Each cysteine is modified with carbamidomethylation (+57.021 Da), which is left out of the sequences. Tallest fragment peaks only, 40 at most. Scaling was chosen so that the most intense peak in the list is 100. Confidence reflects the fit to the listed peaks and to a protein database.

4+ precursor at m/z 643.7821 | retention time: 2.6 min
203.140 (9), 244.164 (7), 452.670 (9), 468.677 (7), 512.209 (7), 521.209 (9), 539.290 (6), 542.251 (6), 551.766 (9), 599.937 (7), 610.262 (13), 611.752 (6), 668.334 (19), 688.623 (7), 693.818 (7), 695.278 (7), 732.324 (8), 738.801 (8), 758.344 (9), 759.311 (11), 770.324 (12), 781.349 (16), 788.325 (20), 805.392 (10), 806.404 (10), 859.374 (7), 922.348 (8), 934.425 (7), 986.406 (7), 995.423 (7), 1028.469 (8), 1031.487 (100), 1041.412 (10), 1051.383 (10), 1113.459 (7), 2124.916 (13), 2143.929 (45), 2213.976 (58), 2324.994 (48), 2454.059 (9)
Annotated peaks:
y2 244.164
b9-H2O++ 512.209
b9++ 521.209
y5 539.290
y10++ 551.766
y16+++ 599.937
y6 668.334
y13-NH3++ 693.818
y21+++ 781.349
y7 805.392
y8 934.425
y18++ 1028.469
y9 1031.487
b9 1041.412
y19-H2O 2124.916
y20 2213.976
y21-NH3 2324.994
y22-NH3 2454.059
Call: TEQASEEHEQETAAPEHEGTHPK
Confidence: 99%
Next best: none close
PTMs: none
Chemical formula: C105H158N32O44
Theoretical neutral mass: 2571.1110 Da
Error: -4.5 ppm
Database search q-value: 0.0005
Source protein: A-kinase anchor protein 12 (Akap12, Q9WTQ5)
Protein positions: 1311-1333
Order taken from the database: T1-E2, A4-S5, H8-E9, Q10-A13, G19-H21, P22-K23

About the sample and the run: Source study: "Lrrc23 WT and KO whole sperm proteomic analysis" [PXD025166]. The sample originates from Mus musculus. The sample: material: sperm; genotype: Lrrc23 knockout; extract: urea lysate, trypsin digest. Peptides were produced with trypsin as the protease. Instrument: timsTOF Pro.